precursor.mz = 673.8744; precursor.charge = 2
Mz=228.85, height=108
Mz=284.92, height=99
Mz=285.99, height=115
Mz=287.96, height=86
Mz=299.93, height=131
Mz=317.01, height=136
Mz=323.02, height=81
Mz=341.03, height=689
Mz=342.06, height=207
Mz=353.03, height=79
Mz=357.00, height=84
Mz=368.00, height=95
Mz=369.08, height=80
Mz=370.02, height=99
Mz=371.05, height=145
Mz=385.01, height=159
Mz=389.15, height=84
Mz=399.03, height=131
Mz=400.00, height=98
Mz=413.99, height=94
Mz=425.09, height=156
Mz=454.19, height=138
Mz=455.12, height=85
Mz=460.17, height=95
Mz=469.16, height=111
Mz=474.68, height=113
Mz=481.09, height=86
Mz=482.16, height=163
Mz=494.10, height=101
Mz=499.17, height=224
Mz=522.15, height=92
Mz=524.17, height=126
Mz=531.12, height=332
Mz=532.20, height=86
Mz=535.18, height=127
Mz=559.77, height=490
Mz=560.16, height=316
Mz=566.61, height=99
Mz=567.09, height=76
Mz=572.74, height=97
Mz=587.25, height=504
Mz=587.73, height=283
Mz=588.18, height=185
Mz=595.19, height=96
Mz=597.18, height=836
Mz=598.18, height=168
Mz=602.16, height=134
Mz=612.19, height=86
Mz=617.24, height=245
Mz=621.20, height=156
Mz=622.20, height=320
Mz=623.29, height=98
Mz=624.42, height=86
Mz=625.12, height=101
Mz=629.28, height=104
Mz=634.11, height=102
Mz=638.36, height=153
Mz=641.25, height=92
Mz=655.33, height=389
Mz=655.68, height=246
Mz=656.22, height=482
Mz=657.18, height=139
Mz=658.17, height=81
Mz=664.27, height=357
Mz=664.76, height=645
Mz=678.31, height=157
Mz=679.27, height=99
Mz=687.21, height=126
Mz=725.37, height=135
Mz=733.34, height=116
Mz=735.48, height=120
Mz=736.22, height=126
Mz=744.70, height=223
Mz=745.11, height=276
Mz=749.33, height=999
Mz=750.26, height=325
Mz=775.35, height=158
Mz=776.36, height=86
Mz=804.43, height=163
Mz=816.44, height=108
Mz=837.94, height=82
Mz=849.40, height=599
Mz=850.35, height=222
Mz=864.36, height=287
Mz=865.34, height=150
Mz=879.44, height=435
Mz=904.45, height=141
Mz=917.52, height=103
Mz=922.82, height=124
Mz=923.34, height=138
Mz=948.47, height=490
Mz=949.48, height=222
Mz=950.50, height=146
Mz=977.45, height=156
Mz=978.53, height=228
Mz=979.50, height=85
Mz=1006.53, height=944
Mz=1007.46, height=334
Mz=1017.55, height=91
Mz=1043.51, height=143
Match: IDAVVNLSGHPPK
Chance of being right: 0.99
Elemental formula: C60H99N17O18
Calculated mass: 1345.7354 Da
Precursor error: -0.9 ppm
Intensity explained: 28%
Bonds covered: 7 of 12
Neutral mass: 1345.734 Da
Peaks accounted for: {"341.03": "y(3)", "535.18": "y(5)", "622.20": "y(6)", "735.48": "y(7)", "849.40": "y(8)", "948.47": "y(9)", "559.77": "y(11)^2+", "612.19": "b(6)", "725.37": "b(7)", "1006.53": "b(10)", "460.17": "y(4)-H2O", "664.76": "precursor-H2O^2+", "623.29": "y(6) iso1", "850.35": "y(8) iso1", "949.48": "y(9) iso1", "1007.46": "b(10) iso1"}

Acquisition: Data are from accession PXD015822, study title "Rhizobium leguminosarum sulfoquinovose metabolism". Sampled organism(s): Rhizobium cf. leguminosarum. Sample details: material: whole cell lysate; treatment: sulfoquinovose. The proteins had been digested by trypsin. Acquisition details: instrument LTQ Orbitrap Elite, fragmentation CID. Low-resolution MS/MS; allow 0.5 m/z on fragment masses.